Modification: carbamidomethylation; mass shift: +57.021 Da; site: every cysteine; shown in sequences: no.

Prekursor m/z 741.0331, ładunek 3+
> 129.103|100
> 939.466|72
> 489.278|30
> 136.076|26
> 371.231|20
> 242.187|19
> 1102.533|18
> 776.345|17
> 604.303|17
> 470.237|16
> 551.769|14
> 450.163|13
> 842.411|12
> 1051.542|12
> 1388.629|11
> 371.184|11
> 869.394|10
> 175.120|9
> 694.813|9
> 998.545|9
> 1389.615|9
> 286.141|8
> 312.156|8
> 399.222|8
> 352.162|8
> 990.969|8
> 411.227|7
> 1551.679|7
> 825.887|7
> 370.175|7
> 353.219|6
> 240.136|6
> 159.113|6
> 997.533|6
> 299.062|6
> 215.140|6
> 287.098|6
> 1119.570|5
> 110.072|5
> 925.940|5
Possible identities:
  LKELSVYGNDYPTHDGTGVR [firm, 99%]
Mods: none
Calculated monoisotopic mass: 2220.0811 Da
Bonds covered: 13 of 19
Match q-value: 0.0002
Protein: UDP-glucose 4-epimerase (galE, Q183E8)
Ion assignments: 175.120 = y1 | 489.278 = y5 | 604.303 = y6 | 371.184 = y7++ | 842.411 = y8 | 939.466 = y9 | 470.237 = y9++ | 1102.533 = y10 | 551.769 = y10++ | 1388.629 = y13 | 694.813 = y13++ | 1551.679 = y14 | 776.345 = y14++ | 825.887 = y15++ | 869.394 = y16++ | 925.940 = y17++ | 242.187 = b2 | 371.231 = b3 | 1119.570 = b10 | 353.219 = b3-H2O | 287.098 = internal GND | 450.163 = internal YGND | 110.072 = imm. H | 136.076 = imm. Y

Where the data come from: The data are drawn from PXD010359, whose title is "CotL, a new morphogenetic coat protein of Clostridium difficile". The sample was taken from Clostridioides difficile 630. Sample conditions: strain: 630; material: spores; extract: total spore proteins, urea 8 M. Protein cleavage by trypsin. MS/MS on Q Exactive HF, fragmentation by HCD.